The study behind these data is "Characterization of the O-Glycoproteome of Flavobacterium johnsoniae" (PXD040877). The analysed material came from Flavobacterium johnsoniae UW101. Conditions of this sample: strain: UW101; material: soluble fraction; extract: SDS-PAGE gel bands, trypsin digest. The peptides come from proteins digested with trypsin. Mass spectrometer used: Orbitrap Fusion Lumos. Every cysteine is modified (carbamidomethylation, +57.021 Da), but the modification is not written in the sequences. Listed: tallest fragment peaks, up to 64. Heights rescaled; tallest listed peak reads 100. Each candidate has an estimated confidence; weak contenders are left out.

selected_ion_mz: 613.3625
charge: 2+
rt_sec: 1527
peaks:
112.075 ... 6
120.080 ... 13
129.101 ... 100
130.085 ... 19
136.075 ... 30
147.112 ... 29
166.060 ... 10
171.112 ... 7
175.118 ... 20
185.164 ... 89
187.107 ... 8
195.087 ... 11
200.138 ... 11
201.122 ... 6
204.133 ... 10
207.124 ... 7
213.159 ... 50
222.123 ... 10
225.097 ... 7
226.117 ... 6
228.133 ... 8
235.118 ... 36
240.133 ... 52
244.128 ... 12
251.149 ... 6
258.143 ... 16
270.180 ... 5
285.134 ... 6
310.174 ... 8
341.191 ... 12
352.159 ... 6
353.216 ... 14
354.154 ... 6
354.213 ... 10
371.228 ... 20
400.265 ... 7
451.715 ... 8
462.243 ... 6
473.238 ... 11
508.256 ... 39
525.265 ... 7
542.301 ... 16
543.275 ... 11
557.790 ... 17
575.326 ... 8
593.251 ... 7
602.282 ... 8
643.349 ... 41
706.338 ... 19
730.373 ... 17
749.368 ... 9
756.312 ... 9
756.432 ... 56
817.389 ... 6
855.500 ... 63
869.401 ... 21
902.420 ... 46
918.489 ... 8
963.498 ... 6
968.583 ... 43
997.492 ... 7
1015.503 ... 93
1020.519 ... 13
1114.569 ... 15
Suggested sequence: EKIVLTGNPVR
Assignment confidence: 99%
Mods: none
Theoretical neutral mass: 1224.7190 Da
Intensity explained: 23%
Cleavages seen: 6 of 10
Protein match: UDP-N-acetylglucosamine--N-acetylmuramyl-(pentapeptide) pyrophosphoryl-undecaprenol N-acetylglucosamine transferase (murG, A5FIY3)
Protein positions: 158-168
Organism: Flavobacterium johnsoniae
Residues the ladder does not order: E1-K2, G7-V10
Assignments: 175.118 -> y1+ | 240.133 -> b2-H2O+ | 258.143 -> b2+ | 353.216 -> b3-H2O+ | 354.213 -> y3-NH3+ | 371.228 -> b3+ | 542.301 -> y5+ | 643.349 -> y6+ | 756.432 -> y7+ | 968.583 -> y9+
Likely also present: IVLGDKEYYK [z=2] - 147.112 -> y1+ | 213.159 -> b2+ | 310.174 -> y2+ | 473.238 -> y3+ | 602.282 -> y4+ | 730.373 -> y5+ | 902.420 -> y7+ | 918.489 -> b8+ | 1015.503 -> y8+ | 1114.569 -> y9+